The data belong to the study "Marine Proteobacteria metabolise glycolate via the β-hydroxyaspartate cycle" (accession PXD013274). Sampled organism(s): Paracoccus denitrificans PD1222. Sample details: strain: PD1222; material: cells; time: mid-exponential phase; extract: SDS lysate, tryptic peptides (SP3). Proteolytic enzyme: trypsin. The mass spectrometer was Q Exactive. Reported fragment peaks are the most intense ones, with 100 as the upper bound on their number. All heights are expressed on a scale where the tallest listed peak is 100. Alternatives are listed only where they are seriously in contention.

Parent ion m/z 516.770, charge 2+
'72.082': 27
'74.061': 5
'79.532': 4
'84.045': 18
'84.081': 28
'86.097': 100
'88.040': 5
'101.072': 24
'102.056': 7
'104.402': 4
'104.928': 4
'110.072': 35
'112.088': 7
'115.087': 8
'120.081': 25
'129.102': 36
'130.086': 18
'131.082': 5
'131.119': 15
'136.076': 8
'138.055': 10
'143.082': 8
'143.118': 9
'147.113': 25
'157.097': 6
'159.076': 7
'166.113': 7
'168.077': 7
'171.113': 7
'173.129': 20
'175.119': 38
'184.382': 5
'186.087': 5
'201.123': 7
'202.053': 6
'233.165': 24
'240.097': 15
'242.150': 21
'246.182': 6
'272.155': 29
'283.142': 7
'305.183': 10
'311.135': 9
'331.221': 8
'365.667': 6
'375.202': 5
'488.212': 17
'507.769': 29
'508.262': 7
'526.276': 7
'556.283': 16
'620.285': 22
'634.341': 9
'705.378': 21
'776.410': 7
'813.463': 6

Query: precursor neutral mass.
1031.525 Da [(m/z − 1.00728) × 2].

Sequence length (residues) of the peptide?
Length: 11 residues.

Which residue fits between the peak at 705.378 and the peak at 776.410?
Here the gap is 71.032, a match for alanine (A) with its residue mass of 71.037.

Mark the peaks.
y1+ +K: 147.11
y3+ +SA: 305.18
y6+ +SLE: 634.34
y7+ +A: 705.38
y8+ +A: 776.41
b2+ +QG: 186.09
y1-H2O+: 129.10
y1-NH3+: 130.09
y2-NH3+: 201.12
b2-H2O+: 168.08
b3-NH3+: 240.10
b4-NH3+: 311.14
a1+: 101.07
parent-H2O++: 507.77
imm. E-H2O: 84.05
imm. K-NH3: 84.08
imm. L/I: 86.10
imm. E: 102.06

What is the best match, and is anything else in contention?
QGAAASLESAK (confidence 99%)

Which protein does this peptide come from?
RND efflux system, outer membrane lipoprotein, NodT family (Pden_3449, A1B7M6), residues 144 to 154.

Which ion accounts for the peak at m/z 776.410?
m/z 776.410 corresponds to y8+, i.e. the last 8 residues (AASLESAK), charge 1+.

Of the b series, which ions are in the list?
b2.